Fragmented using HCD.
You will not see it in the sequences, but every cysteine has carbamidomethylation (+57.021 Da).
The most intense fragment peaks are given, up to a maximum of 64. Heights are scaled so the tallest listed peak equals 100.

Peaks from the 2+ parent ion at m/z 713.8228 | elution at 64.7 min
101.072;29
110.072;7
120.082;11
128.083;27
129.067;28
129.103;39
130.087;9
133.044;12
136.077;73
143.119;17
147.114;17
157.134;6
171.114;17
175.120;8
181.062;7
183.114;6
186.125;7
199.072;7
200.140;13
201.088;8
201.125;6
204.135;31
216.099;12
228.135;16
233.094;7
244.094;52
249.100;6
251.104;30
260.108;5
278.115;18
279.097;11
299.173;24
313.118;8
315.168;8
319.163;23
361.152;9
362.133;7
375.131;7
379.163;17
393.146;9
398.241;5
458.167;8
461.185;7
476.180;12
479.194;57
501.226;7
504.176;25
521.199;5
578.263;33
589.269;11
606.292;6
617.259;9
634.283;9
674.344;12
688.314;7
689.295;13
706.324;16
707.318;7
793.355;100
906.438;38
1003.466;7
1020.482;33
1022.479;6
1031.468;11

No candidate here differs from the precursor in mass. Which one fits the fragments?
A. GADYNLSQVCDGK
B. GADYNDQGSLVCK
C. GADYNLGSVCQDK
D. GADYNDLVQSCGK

(A)
A count of matched b and y ions gives 13 for A, 6 for B, 8 for C and 7 for D.

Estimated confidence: secure, 99%
Assignments: 147.114 [y1], 204.135 [y2], 319.163 [y3], 479.194 [y4], 578.263 [y5], 706.324 [y6], 793.355 [y7], 906.438 [y8], 1020.482 [y9], 129.067 [b2], 244.094 [b3], 521.199 [b5], 634.283 [b6], 129.103 [y1-H2O], 130.087 [y1-NH3], 186.125 [y2-H2O], 461.185 [y4-H2O], 688.314 [y6-H2O], 689.295 [y6-NH3], 504.176 [b5-NH3], 617.259 [b6-NH3], 101.072 [a2], 216.099 [a3], 606.292 [a6], 183.114 [int. LS-H2O], 200.140 [int. NL-CO], 201.125 [int. LS], 228.135 [int. NL], 251.104 [int. DY-CO], 260.108 [int. VC], 278.115 [int. YN], 279.097 [int. DY], 315.168 [int. NLS], 393.146 [int. DYN], 133.044 [C(cam) immonium], 136.077 [Y immonium]